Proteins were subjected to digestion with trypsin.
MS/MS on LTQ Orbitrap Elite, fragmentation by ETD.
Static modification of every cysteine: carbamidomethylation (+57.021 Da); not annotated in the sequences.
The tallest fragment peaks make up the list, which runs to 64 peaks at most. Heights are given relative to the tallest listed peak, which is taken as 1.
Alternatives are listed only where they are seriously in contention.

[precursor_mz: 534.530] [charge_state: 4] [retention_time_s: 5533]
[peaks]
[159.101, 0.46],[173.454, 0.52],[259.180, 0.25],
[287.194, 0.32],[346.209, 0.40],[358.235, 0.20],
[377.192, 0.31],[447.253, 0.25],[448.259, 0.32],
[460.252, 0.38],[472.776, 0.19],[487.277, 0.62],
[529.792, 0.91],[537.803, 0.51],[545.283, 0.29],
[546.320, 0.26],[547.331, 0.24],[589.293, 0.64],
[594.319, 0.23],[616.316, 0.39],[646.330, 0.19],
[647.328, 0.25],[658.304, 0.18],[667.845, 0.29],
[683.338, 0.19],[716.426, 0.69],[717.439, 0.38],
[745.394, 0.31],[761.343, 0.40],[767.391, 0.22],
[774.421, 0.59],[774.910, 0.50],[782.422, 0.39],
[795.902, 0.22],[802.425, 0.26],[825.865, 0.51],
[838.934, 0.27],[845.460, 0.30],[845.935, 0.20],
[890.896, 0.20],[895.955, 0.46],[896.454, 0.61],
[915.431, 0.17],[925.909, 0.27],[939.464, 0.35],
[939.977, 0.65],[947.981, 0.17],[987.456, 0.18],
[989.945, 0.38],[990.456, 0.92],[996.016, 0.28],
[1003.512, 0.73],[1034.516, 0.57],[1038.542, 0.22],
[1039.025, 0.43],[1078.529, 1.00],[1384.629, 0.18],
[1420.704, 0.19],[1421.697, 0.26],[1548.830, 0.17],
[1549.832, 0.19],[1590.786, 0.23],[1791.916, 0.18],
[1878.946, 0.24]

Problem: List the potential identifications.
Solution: QISNERGFENVELGVMGKK [99%]

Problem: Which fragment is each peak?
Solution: z4 at 447.253 | z5 at 546.320 | z7 at 716.426 | z8 at 845.460 | z9²⁺ at 472.776 | z10²⁺ at 529.792 | z11²⁺ at 594.319 | z12²⁺ at 667.845 | z14²⁺ at 774.421 | z15²⁺ at 838.934 | z16²⁺ at 895.955 | z18²⁺ at 996.016 | c2 at 259.180 | c3 at 346.209 | c4 at 460.252 | c5 at 589.293 | c6 at 745.394 | c7 at 802.425 | c9 at 1078.529 | c11²⁺ at 646.330 | c12 at 1420.704 | c13²⁺ at 767.391 | c14 at 1590.786 | c14²⁺ at 795.902 | c17²⁺ at 939.464 | c18²⁺ at 1003.512 | z4+H at 448.259 | z5+H at 547.331 | z7+H at 717.439 | z14+H at 1548.830 | z16+H at 1791.916 | z17+H at 1878.946 | z16²⁺ M+1 at 896.454 | c12 M+1 at 1421.697 | z14+H M+1 at 1549.832